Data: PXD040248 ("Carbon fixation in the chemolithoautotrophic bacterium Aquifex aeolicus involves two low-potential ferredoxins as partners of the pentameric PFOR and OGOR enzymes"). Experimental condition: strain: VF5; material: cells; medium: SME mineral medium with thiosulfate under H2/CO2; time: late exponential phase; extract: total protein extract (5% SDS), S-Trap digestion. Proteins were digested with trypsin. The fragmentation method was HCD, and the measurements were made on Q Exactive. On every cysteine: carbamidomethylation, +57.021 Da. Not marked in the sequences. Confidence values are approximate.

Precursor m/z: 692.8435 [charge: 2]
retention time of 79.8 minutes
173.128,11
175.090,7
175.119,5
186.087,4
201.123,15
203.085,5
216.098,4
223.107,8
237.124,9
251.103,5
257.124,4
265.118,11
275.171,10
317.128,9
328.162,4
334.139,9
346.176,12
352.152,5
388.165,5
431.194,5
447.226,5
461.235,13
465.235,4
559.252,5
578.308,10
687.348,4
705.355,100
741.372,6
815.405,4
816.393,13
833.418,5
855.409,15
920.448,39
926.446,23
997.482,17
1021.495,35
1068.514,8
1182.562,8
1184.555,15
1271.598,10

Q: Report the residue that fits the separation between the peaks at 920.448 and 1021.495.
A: The gap comes to 101.047. The residue that fits is threonine (T), residue mass 101.048.

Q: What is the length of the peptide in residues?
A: It contains 13 residues.

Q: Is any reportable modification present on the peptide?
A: No modification to report.

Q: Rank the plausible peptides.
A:
1. LSYTSQPFGEGAK (firm, 99%)

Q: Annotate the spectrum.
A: 173.128 a2; 201.123 b2; 216.098 int. SQ; 223.107 int. SY-CO; 237.124 int. YT-CO; 251.103 int. SY; 265.118 int. YT; 275.171 y3; 334.139 int. FGE; 346.176 b3-H2O; 352.152 int. SYT; 431.194 int. PFGE; 447.226 b4-H2O; 461.235 y5; 465.235 b4; 559.252 int. PFGEGA; 687.348 y7-H2O; 705.355 y7; 815.405 y8-H2O; 816.393 y8-NH3; 833.418 y8; 920.448 y9; 1021.495 y10; 1184.555 y11; 1271.598 y12

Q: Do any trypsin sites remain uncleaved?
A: None.

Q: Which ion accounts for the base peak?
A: The peak at m/z 705.355 belongs to y7, i.e. the last 7 residues (PFGEGAK), charge 1+.